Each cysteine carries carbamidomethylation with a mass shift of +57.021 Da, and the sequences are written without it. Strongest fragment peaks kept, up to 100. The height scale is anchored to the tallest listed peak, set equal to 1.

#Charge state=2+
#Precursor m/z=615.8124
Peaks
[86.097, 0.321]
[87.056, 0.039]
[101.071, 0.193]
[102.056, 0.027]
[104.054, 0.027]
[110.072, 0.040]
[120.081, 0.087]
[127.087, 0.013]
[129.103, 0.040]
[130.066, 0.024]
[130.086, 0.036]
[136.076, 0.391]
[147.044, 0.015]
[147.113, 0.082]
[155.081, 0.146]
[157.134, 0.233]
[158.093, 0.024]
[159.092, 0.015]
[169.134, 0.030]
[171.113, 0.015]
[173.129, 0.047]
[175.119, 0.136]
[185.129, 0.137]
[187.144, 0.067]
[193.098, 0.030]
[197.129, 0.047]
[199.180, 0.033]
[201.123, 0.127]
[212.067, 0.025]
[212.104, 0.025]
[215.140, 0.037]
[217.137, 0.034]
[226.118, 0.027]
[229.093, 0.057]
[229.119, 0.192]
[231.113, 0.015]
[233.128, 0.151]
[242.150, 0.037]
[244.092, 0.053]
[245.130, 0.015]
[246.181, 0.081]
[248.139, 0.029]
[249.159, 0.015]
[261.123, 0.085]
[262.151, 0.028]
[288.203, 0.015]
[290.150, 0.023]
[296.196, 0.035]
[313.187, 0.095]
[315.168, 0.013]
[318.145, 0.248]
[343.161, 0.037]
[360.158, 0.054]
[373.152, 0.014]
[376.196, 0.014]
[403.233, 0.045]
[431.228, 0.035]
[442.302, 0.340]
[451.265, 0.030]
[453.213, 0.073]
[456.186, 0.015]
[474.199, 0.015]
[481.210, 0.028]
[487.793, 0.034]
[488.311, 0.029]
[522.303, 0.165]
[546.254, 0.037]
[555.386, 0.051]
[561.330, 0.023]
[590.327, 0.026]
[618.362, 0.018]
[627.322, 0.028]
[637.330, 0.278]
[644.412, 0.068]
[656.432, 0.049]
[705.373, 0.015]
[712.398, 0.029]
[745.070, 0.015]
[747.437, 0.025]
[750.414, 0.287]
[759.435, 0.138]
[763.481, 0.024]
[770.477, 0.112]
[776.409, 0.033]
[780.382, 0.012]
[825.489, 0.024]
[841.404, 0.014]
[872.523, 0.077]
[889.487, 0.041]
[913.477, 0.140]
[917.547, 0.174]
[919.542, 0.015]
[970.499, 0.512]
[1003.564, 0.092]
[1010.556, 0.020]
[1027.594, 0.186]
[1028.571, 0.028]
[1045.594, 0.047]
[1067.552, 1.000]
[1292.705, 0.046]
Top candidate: YPGYIDAYLR 99%
Formula: C59H83N13O16
Monoisotopic mass: 1229.6081 Da
Precursor error: +1.8 ppm
Intensity explained: 53%
Cleavages seen: 9 of 9
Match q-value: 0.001
Measured neutral mass: 1229.610 Da
Order not shown by the fragments: none
Annotation:
- 86.097: L/I immonium
- 127.087: int. PG-28
- 136.076: Y immonium
- 155.081: int. PG
- 158.093: y1-17
- 175.119: y1
- 201.123: int. ID-28
- 229.119: int. ID
- 233.128: a2
- 261.123: b2
- 288.203: y2
- 290.150: a3
- 318.145: b3
- 431.228: int. PGYI
- 451.265: y3
- 453.213: a4
- 481.210: b4
- 522.303: y4
- 546.254: int. PGYID
- 637.330: y5
- 750.414: y6
- 913.477: y7
- 970.499: y8
- 1067.552: y9

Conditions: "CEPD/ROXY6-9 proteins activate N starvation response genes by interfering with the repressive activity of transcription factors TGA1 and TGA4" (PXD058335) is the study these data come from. The biological material was derived from Arabidopsis thaliana. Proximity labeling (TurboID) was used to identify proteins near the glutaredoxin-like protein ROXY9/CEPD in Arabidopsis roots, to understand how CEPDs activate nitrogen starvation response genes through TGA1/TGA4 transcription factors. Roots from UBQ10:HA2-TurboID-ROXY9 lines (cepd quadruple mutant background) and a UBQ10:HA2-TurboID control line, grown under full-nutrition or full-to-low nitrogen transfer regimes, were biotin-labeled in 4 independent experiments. Digestion was done with trypsin. Spectra were acquired on Q Exactive HF. Fragments with a clear isotope pattern were recalculated as singly charged ions.